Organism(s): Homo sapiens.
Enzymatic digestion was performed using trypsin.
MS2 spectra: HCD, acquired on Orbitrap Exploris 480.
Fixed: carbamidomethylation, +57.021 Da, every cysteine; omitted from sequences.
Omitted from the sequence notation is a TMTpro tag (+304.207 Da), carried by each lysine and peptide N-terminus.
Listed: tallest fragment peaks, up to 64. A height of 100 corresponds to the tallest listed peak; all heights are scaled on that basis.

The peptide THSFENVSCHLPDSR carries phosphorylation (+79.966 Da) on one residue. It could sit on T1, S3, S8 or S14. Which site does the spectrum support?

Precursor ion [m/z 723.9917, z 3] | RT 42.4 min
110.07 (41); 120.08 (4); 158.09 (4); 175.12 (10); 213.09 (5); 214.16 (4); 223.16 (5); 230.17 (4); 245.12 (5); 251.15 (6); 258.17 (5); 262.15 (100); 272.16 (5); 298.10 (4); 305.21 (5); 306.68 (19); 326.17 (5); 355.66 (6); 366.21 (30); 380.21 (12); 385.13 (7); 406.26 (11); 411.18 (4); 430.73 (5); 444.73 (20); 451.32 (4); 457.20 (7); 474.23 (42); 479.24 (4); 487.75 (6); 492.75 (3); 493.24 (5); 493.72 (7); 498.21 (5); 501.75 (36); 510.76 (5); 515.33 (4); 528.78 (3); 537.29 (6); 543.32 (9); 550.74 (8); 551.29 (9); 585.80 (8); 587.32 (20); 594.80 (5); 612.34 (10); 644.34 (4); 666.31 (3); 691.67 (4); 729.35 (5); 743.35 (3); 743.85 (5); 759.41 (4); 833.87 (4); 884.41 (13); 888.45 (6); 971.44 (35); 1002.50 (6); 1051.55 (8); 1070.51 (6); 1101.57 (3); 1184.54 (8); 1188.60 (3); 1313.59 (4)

The assignment to S3 agrees with b2^2 at 272.16, b1 at 406.26 and b2 at 543.32, while the assignment to T1 does not. S3, not S8, is consistent with b6^2 at 550.74, y8 at 971.44 and y10 at 1184.54. S3, not S14, is consistent with y2 at 262.15, y4 at 474.23 and y8 at 971.44. S3 is the modified position, so the peptide reads THS[Phospho]FENVSCHLPDSR.

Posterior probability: 0.90
Annotation: 110.07 [imm(H)]; 120.08 [imm(F)]; 158.09 [y1-NH3]; 175.12 [y1]; 213.09 [internal PD]; 223.16 [internal HL-CO]; 245.12 [y2-NH3]; 251.15 [internal HL]; 262.15 [y2]; 272.16 [b2^2]; 298.10 [internal CH]; 305.21 [intact tag]; 306.68 [b3-H3PO4^2]; 326.17 [internal LPD]; 355.66 [b3^2]; 380.21 [b4-H3PO4^2]; 385.13 [internal SCH]; 406.26 [b1]; 411.18 [internal CHL]; 444.73 [b5-H3PO4^2]; 457.20 [y4-NH3]; 474.23 [y4]; 493.72 [b5^2]; 498.21 [internal SCHL]; 501.75 [b6-H3PO4^2]; 515.33 [a2]; 543.32 [b2]; 550.74 [b6^2]; 551.29 [b7-H3PO4^2]; 587.32 [y5]; 594.80 [b8-H3PO4^2]; 612.34 [b3-H3PO4]; 743.35 [b10-H3PO4^2]; 743.85 [b10-H3PO4^2 13C]; 759.41 [b4-H3PO4]; 833.87 [y14-H3PO4^2]; 884.41 [y7]; 888.45 [b5-H3PO4]; 971.44 [y8]; 1002.50 [b6-H3PO4]; 1070.51 [y9]; 1101.57 [b7-H3PO4]; 1184.54 [y10]; 1188.60 [b8-H3PO4]; 1313.59 [y11]